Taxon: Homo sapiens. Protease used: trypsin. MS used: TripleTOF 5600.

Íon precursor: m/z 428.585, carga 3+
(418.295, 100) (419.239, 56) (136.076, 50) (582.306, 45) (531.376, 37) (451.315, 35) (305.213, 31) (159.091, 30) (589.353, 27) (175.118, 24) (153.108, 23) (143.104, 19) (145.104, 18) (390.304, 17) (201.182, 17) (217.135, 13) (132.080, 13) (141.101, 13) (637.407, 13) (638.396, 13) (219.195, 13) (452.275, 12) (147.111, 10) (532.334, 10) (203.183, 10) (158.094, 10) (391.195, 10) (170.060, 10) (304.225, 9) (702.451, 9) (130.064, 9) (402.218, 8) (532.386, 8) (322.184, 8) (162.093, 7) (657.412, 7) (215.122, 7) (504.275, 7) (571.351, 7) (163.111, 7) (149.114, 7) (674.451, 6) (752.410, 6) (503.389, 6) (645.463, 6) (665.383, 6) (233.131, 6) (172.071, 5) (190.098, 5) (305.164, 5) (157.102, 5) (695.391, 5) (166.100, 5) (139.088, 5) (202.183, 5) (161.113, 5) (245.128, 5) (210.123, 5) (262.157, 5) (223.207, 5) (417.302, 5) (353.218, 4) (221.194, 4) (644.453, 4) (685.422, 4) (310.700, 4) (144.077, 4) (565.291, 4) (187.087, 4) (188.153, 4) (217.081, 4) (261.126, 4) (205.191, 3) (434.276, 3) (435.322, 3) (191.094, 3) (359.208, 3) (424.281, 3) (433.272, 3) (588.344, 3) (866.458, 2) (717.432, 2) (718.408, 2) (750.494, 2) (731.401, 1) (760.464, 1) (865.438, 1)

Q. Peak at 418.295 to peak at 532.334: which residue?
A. The gap equals 114.039 and corresponds to asparagine (N), which has a residue mass of 114.043.

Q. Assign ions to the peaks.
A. y1 at 175.12 | y2 at 322.18 | y3 at 419.24 | y3^2+ at 210.12 | y4 at 582.31 | y5 at 695.39 | y6 at 752.41 | y7 at 866.46 | b1 at 418.30 | b2 at 532.33 | b3 at 589.35 | b4 at 702.45 | y1-NH3 at 158.09 | y2-NH3 at 305.16 | y3-NH3 at 402.22 | b3-H2O at 571.35 | b4-NH3 at 685.42 | a1 at 390.30 | a4 at 674.45 | int. NG-CO at 144.08 | int. NG at 172.07 | int. PF-CO at 217.14 | int. PF at 245.13 | imm Y at 136.08 | intact tag at 305.21

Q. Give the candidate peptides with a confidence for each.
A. (+304.21)-LNGLYPFR (firm, 99%)